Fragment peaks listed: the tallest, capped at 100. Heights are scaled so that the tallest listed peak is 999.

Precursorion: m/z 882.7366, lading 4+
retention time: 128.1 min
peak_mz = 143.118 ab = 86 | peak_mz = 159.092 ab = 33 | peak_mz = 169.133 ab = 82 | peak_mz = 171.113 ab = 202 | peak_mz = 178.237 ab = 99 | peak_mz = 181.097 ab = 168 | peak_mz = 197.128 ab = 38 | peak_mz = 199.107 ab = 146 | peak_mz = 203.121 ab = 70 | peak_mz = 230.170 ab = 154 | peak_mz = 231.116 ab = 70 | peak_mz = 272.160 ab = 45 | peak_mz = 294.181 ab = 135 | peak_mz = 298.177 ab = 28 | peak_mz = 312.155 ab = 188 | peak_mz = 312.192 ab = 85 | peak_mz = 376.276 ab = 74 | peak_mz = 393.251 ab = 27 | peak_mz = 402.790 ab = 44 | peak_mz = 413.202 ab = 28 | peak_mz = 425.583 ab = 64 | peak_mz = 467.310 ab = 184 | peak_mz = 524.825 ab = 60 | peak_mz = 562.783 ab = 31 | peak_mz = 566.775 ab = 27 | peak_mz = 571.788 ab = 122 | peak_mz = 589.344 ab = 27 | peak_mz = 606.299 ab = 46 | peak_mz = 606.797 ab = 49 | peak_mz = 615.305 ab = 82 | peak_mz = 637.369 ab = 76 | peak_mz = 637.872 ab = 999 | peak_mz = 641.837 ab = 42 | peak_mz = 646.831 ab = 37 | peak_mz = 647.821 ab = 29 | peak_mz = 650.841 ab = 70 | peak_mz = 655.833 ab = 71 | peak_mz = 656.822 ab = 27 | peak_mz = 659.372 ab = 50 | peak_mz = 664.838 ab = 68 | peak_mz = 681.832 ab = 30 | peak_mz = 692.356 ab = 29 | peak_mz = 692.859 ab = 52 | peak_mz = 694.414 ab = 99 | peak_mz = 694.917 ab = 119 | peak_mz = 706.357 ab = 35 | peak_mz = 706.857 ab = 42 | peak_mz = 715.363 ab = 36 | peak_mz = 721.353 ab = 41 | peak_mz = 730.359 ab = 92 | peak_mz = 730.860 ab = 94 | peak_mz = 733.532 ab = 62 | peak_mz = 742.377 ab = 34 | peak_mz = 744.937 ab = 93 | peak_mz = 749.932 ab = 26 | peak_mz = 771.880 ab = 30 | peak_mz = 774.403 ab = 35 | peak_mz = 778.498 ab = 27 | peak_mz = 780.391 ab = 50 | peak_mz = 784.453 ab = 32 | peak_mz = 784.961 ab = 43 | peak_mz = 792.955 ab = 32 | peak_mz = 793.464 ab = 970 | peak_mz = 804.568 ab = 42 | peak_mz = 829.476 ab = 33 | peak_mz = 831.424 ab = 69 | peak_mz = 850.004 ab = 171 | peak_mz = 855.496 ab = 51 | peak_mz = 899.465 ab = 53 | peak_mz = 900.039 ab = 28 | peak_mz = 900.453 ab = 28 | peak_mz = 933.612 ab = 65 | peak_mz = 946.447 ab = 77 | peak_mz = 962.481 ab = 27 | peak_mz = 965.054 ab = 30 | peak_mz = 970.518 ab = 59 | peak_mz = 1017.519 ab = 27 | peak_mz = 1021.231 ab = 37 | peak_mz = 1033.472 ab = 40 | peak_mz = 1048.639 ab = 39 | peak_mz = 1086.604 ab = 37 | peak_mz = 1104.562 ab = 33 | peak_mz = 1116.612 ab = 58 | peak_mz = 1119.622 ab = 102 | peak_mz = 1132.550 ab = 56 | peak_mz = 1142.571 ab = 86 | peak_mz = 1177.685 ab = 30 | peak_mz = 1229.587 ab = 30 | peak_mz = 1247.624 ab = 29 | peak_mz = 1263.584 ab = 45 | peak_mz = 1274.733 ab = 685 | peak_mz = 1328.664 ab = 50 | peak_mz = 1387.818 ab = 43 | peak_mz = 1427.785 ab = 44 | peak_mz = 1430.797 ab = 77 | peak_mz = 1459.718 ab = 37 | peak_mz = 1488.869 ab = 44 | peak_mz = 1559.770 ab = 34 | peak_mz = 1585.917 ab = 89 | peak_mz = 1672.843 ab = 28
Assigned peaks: y1 = 376.276; y2 = 733.532; y3 = 804.568; y3^2+ = 402.790; y4 = 933.612; y4^2+ = 467.310; y5 = 1048.639; y5^2+ = 524.825; y6 = 1177.685; y6^2+ = 589.344; y7 = 1274.733; y7^2+ = 637.872; y7^3+ = 425.583; y8 = 1387.818; y8^2+ = 694.414; y9 = 1488.869; y9^2+ = 744.937; y10 = 1585.917; y10^2+ = 793.464; y11^2+ = 850.004; y13^2+ = 965.054; b2 = 171.113; b3 = 272.160; y10-H2O^2+ = 784.453; a2 = 143.118; int PV-CO = 169.133; int TP-H2O = 181.097; int PV = 197.128; int TP = 199.107; int VM-CO = 203.121; int VM = 231.116; int LPT-H2O = 294.181; int TPV = 298.177; int PVD = 312.155; int LPT = 312.192; int TPVD = 413.202; int DWK(tmt) = 659.372; int DWK(tmt)D = 774.403; int PVDWK(tmt) = 855.496; int PEDEAK(tmt) = 899.465; int PVDWK(tmt)D = 970.518; Imm-W = 159.092; tag ion = 230.170; y8^2+ isotope = 694.917; y10-H2O^2+ isotope = 784.961
Top candidate: VATPVDWK(tmt)DGDSVMVLPTIPEDEAK(tmt)K(tmt) [secure]
Calculated mass: 3526.9202 Da
Share of listed intensity explained: 69%
Organism: Felis catus

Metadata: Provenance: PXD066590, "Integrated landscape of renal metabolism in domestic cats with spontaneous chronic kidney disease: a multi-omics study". Sampled organism(s): Felis catus. Cleavage enzyme: trypsin. Spectra were acquired on Orbitrap Fusion Lumos.